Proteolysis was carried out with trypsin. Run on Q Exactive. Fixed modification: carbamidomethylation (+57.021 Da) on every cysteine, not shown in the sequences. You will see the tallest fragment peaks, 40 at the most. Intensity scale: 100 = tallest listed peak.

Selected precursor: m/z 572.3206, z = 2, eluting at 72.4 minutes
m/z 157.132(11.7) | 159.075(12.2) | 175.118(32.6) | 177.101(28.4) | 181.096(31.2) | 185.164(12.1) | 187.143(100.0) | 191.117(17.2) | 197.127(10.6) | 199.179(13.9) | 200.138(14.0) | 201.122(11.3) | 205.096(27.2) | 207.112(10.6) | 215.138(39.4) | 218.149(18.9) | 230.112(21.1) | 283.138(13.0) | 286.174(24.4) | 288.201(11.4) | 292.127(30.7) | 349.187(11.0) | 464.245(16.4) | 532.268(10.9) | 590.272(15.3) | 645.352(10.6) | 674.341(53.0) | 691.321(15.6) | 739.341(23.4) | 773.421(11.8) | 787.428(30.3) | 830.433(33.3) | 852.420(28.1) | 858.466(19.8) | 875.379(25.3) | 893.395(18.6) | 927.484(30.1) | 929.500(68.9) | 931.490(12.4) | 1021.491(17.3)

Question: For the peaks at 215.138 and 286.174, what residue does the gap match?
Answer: The difference is 71.036, which corresponds to alanine (A), residue mass 71.037.

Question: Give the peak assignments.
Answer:
  175.118 y1 +R
  674.341 y6
  787.428 y7 +L
  858.466 y8 +A
  929.500 y9 +A
  215.138 b2 +TI
  286.174 b3 +A
  197.127 b2-H2O
  187.143 a2

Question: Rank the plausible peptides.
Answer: {"TIAALGEDVVR": "99%"}

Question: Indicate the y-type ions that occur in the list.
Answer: y1, y6, y7, y8 and y9.

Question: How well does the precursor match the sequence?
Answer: Calc. m/z 572.3220, error -2.5 ppm.

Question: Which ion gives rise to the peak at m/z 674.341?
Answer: The peak at m/z 674.341 belongs to y6, i.e. the last 6 residues (GEDVVR), charge 1+.

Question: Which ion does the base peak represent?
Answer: Peak at m/z 187.143, assigned a2: the first 2 residues (TI), charge 1+, minus CO.